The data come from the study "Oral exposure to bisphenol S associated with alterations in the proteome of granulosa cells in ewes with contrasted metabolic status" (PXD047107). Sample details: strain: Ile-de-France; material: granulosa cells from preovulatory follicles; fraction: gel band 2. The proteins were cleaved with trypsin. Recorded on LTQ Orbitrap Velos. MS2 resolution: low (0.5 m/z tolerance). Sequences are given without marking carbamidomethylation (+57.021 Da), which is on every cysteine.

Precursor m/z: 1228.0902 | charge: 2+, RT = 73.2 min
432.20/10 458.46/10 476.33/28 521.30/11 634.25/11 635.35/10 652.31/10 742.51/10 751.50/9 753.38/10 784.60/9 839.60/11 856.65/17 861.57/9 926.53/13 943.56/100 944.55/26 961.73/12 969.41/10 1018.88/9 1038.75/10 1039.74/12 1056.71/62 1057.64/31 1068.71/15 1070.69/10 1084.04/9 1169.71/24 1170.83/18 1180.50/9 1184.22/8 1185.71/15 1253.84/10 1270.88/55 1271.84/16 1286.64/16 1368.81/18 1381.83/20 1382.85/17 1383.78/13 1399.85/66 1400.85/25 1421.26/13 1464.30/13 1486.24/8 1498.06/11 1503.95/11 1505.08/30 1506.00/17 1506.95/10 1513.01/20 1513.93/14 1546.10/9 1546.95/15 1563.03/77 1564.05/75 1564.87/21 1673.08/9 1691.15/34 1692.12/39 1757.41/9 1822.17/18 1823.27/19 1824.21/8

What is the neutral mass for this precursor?
It is 2454.166 Da, since (m/z − 1.00728) × 2 gives that value.

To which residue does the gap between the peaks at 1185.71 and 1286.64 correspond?
It works out to 100.93, which fits threonine (T) (residue mass 101.05).

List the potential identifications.
MMEEIMKYETLISNHESTIR (99%)

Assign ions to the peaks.
943.56 -> y8, 1563.03 -> y13, 1564.05 -> y13 13C, 1399.85 -> y12 or b11, 1056.71 -> y9 or b8, 1270.88 -> y11, 1692.12 -> y14 13C, 1691.15 -> y14, 944.55 -> y8 13C, 1169.71 -> y10, 1381.83 -> b11-H2O, 1513.01 -> b12, 1823.27 -> y15 13C, 1822.17 -> y15, 1170.83 -> y10 13C, 856.65 -> y7, 1271.84 -> y11 13C, 1286.64 -> b10, 1185.71 -> b9, 1513.93 -> b12 13C, 1039.74 -> y9-NH3 or b8-NH3, 839.60 -> y7-NH3, 521.30 -> b4, 458.46 -> y4-H2O, 1253.84 -> y11-NH3, 1038.75 -> y9-H2O or b8-H2O, 742.51 -> y6, 1673.08 -> y14-H2O

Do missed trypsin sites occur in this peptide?
missed=1; after K7.

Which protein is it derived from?
Fibrinogen gamma chain (JEQ12_007052, A0A835ZR75), residues 163 to 182; it is shared, with other genes numbering 1.

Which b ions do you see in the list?
b4, b9, b10 and b12.

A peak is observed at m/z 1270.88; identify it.
m/z 1270.88: y11, the last 11 residues (TLISNHESTIR), charge 1+.